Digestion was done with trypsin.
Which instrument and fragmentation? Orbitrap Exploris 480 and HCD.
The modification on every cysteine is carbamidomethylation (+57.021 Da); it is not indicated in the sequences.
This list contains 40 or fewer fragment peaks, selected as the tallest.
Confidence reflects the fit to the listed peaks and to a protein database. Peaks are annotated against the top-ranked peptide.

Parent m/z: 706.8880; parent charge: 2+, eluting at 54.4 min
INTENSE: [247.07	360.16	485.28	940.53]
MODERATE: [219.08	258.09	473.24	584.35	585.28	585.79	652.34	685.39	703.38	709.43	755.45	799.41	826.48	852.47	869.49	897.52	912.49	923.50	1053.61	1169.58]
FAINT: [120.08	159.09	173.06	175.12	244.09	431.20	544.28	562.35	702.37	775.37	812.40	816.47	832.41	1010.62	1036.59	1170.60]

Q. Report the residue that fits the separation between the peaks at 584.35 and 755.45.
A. The gap amounts to 171.10; the matching residue is lysine (K) with carbamylation at residue mass 171.10.

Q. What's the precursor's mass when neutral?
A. With 1.00728 as the proton mass, (m/z − 1.00728) × 2 = 1411.761 Da.

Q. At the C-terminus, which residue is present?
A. The residue is arginine (R).

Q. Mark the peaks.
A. y1 175.12, a2 219.08, b2 247.07, b3 360.16, b4 473.24, y5 485.28, b5 544.28, y6 584.35, y7 755.45, b7-NH3 812.40, y8-NH3 852.47, y8 869.49, y9-NH3 923.50, y9 940.53, y10-NH3 1036.59, y10 1053.61

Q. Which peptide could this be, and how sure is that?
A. DMLLANK[Carbamyl]VPAAAR
Match probability: 90%

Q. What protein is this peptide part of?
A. Putative ribosomal protein uL10-like (RPLP0P6, Q8NHW5), residues 100 to 112 (shared; other genes: 1).